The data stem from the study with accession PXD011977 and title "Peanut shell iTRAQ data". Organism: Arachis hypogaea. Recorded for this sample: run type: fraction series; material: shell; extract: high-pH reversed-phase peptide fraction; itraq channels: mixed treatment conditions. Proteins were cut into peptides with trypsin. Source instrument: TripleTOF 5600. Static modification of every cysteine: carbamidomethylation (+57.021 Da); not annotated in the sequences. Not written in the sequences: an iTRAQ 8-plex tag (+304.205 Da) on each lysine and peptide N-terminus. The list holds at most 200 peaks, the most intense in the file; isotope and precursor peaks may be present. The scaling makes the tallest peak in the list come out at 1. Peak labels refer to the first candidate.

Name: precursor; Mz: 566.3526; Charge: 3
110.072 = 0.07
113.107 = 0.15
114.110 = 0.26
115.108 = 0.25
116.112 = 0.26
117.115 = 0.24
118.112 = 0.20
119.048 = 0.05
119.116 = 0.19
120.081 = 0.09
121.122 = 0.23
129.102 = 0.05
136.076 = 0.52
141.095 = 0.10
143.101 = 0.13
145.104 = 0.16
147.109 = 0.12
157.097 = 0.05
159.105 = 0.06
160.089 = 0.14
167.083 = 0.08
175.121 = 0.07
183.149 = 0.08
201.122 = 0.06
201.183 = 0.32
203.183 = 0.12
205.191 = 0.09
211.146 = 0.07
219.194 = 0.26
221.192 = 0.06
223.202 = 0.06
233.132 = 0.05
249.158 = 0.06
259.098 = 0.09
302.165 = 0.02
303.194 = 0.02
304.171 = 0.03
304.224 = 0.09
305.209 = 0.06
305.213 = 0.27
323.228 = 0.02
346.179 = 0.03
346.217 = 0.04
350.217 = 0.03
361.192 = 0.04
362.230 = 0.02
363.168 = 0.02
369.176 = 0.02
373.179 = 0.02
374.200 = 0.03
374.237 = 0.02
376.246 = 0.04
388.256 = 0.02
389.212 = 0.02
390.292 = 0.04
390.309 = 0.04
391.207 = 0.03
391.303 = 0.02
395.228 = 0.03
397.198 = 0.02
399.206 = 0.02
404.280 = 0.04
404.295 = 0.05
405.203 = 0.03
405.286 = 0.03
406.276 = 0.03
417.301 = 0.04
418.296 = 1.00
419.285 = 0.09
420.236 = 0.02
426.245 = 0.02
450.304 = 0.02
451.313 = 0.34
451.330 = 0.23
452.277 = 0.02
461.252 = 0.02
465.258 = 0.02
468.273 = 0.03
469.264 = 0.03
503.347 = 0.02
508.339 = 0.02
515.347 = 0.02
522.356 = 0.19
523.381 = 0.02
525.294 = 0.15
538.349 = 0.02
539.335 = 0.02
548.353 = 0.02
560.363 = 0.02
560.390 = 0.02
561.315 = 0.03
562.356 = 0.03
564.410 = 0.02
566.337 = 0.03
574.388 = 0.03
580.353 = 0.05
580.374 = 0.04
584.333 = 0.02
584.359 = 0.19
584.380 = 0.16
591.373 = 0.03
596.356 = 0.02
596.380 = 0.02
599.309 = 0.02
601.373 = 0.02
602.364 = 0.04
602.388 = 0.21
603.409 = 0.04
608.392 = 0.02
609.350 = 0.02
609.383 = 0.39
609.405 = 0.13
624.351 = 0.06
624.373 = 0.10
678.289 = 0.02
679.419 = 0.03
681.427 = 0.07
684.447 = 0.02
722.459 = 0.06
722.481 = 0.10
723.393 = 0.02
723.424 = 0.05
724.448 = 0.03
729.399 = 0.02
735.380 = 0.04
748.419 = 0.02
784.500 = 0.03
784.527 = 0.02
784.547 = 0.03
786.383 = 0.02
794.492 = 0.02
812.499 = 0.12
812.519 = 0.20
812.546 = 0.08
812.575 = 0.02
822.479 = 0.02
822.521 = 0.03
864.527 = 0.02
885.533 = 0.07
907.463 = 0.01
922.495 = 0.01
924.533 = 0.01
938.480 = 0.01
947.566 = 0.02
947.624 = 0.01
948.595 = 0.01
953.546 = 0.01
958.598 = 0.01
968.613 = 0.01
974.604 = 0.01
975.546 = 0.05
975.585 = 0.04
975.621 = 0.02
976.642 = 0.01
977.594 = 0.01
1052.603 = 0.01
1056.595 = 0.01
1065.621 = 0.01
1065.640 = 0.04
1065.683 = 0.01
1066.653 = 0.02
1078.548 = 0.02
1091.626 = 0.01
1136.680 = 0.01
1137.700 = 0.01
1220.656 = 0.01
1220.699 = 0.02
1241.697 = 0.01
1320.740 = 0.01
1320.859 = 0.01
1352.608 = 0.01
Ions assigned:
* 451.313 = y(1)
* 522.356 = y(2)
* 609.383 = y(3)
* 722.481 = y(4)
* 885.533 = y(5)
* 418.296 = b(1)
* 515.347 = b(2)
* 602.388 = b(3)
* 812.519 = b(5)
* 975.585 = b(6)
* 591.373 = y(3)-H2O
* 539.335 = y(7)-H2O++
* 584.380 = b(3)-H2O
* 681.427 = b(4)-H2O
* 390.309 = a(1)
* 574.388 = a(3)
* 784.527 = a(5)
* 395.228 = int PSPL
* 136.076 = immonium Y
* 305.213 = cleaved tag
* 113.107 = reporter
* 114.110 = reporter
* 115.108 = reporter
* 116.112 = reporter
* 117.115 = reporter
* 118.112 = reporter
* 119.116 = reporter
* 121.122 = reporter
Best hit: IPSPLYISAK [secure, 99%]
Elemental formula: C66[13C]14H133N17[15N]2O20
Precursor error: -1.5 ppm
Bond coverage: 8 of 9
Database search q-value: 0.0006